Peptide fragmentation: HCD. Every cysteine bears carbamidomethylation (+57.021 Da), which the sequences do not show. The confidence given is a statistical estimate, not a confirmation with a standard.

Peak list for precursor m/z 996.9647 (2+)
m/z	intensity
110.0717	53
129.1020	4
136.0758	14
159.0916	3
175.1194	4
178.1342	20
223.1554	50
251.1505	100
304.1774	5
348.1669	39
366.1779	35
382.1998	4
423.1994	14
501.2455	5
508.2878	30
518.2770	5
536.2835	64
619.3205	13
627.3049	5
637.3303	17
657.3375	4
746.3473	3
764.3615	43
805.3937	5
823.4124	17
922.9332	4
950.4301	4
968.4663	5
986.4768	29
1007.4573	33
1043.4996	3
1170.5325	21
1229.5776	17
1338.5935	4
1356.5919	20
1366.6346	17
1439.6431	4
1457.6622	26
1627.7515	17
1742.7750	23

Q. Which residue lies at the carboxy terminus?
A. L/I (leucine or isoleucine).

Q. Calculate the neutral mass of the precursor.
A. Evaluating 2 × (m/z − 1.00728) gives 1991.915 Da.

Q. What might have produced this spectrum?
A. HLDGITWYGWHGSTYSL
Estimated confidence: confident
Competing matches: n/a

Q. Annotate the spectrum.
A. 110.0717 is imm. H | 136.0758 is imm. Y | 159.0916 is imm. W | 223.1554 is a2 | 251.1505 is b2 | 348.1669 is b3-H2O | 366.1779 is b3 | 382.1998 is y3 | 423.1994 is b4 | 508.2878 is a5 | 518.2770 is b5-H2O | 536.2835 is b5 | 619.3205 is b6-H2O | 627.3049 is y6 | 637.3303 is b6 | 746.3473 is y7-H2O | 764.3615 is y7 | 805.3937 is b7-H2O | 823.4124 is b7 | 950.4301 is y8 | 968.4663 is b8-H2O | 986.4768 is b8 | 1007.4573 is y9 | 1043.4996 is b9 | 1170.5325 is y10 | 1229.5776 is b10 | 1338.5935 is y11-H2O | 1356.5919 is y11 | 1366.6346 is b11 | 1439.6431 is y12-H2O | 1457.6622 is y12 | 1627.7515 is y14 | 1742.7750 is y15

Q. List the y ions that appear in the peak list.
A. y3, y6, y7, y8, y9, y10, y11, y12, y14 and y15.